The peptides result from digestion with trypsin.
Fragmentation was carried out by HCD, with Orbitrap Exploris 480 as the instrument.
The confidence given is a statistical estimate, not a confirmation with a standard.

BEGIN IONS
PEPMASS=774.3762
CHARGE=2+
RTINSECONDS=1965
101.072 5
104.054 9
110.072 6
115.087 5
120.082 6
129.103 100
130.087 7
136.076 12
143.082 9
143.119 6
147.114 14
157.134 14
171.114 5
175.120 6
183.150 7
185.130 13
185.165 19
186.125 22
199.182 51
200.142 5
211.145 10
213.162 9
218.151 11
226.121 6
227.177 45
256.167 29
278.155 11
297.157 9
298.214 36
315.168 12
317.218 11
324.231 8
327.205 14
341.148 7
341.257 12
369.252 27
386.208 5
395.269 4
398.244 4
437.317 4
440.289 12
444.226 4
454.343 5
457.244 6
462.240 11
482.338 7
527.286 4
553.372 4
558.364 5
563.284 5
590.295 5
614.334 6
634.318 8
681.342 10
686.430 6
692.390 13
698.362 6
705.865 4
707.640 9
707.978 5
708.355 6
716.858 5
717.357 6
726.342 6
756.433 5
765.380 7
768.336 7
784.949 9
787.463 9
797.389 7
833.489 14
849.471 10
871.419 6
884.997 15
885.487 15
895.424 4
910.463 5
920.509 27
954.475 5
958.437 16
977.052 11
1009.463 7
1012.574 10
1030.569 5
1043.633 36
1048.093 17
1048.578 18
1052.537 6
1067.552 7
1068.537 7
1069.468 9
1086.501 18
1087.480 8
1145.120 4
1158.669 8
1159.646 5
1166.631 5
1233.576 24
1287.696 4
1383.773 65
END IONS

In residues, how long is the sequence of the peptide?
Residues: 13.

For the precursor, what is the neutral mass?
Multiplying (m/z − 1.00728) by 2 gives a neutral mass of 1546.738 Da.

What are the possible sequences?
  DAKFQSYMDALMK, probability 90%

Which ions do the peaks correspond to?
101.07 = imm. Q, 104.05 = imm. M, 120.08 = imm. F, 129.10 = y1-H2O, 130.09 = y1-NH3, 136.08 = imm. Y, 147.11 = y1, 278.16 = y2, 297.16 = b3-H2O, 315.17 = b3, 444.23 = b4-H2O, 462.24 = b4, 590.30 = b5, 681.34 = y11^2+, 708.36 = y6, 716.86 = y12^2+, 717.36 = y12^2+ iso1, 765.38 = p-H2O^2+, 871.42 = y7, 958.44 = y8, 1069.47 = y9-NH3, 1086.50 = y9, 1233.58 = y10
Further peaks fit a co-eluting peptide: LLAALAAEGKPQDPLFQQIVAK (3+), giving 218.15 = y2, 227.18 = b2, 298.21 = b3, 317.22 = y3, 369.25 = b4, 482.34 = b5, 553.37 = b6, 558.36 = y5, 686.43 = y6, 833.49 = y7, 1043.63 = y9, 1383.77 = y12